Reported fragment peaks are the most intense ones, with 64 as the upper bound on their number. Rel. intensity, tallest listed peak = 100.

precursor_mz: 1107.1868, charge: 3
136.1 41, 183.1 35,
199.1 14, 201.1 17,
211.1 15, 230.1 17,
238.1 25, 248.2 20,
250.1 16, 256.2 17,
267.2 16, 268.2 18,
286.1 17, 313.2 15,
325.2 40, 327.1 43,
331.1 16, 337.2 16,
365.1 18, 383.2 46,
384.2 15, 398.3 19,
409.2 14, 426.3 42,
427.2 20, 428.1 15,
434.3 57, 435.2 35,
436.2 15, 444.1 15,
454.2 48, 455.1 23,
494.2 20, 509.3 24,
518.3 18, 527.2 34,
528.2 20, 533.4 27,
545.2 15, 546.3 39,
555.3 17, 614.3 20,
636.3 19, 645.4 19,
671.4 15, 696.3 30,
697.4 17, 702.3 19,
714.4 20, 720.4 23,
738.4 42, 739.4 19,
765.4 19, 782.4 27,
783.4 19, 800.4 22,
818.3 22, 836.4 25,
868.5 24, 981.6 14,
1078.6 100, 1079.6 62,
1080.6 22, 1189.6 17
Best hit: unknown

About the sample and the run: The sample was prepared from Mus musculus. Run on Orbitrap Fusion Lumos. Fragment masses are of low resolution, good to about 0.5 m/z.